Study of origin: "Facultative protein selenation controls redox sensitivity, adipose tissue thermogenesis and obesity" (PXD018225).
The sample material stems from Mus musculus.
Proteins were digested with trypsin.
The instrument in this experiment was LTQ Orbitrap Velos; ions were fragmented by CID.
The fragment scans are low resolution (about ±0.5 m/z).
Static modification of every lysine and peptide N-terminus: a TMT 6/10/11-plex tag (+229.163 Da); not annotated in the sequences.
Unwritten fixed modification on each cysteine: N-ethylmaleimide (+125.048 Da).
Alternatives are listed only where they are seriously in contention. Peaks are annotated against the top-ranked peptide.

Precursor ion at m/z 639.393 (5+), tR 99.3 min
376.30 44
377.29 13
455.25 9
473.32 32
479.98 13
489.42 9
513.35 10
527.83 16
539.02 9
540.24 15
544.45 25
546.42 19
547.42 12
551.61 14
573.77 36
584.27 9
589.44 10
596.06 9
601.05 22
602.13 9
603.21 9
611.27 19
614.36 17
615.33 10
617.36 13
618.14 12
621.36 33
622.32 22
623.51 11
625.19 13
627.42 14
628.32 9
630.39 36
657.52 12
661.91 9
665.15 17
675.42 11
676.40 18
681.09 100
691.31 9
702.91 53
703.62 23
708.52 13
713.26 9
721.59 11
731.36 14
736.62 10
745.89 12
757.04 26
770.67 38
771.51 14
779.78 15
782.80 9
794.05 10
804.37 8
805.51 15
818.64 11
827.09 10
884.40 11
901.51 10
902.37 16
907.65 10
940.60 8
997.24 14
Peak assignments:
376.30: y1
473.32: y2
827.09: y10++
513.35: b3
884.40: b6
770.67: y14+++ or b10++
940.60: b13++ or y4-H2O
377.29: y1 M+1
Proposed peptide: LLGELESDPKPLEIIEQKPK (confidence 99%)
Theoretical neutral mass: 3191.9192 Da | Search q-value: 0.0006 | Protein: Protein ELYS (Ahctf1, Q8CJF7) | Neutral mass: 3191.929 Da | Residues the ladder does not order: L1-G3, E4-E6, S7-K10, P11-K18